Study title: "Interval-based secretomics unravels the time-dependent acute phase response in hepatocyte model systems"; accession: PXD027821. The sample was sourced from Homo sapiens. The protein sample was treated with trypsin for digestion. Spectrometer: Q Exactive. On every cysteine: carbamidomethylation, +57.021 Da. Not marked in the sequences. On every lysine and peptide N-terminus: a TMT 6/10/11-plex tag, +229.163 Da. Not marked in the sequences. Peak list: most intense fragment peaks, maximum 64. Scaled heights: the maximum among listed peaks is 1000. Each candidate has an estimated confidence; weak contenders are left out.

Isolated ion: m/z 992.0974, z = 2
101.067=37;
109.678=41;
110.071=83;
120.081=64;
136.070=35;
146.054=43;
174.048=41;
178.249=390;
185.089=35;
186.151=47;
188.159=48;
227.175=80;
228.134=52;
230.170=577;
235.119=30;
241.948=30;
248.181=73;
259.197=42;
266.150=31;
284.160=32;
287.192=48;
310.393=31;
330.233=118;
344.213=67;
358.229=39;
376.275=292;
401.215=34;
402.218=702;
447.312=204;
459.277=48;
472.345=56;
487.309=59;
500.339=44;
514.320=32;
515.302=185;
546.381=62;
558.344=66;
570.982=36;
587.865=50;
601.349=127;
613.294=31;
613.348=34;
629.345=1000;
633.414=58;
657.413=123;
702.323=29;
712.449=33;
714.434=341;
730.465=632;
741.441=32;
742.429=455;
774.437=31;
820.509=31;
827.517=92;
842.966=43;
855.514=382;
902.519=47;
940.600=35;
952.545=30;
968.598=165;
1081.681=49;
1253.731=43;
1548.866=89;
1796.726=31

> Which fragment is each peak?
376.28 → y1 +K
447.31 → y2 +A
546.38 → y3 +V
633.41 → y4 +S
730.47 → y5 +P
902.52 → y7 +GD
287.19 → b1 +G
402.22 → b2 +D
515.30 → b3 +I
629.35 → b4 +N
742.43 → b5 +I
855.51 → b6 +L
968.60 → b7 +L
1081.68 → b8 +I
1253.73 → b10 +GD
712.45 → y5-H2O
259.20 → a1
487.31 → a3
601.35 → a4
714.43 → a5
827.52 → a6
940.60 → a7
227.18 → int IL
228.13 → int IN
266.15 → int PSV-H2O
284.16 → int PSV
230.17 → tag ion

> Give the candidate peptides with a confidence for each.
- GDINILLIGDPSVAK	high

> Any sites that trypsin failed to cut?
No missed cleavages.

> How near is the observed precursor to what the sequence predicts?
The m/z should be 992.0982 in theory, so the error is -0.8 ppm.

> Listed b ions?
b1, b2, b3, b4, b5, b6, b7, b8 and b10.

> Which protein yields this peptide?
DNA replication licensing factor MCM3 (MCM3, P25205), residues 337 to 351.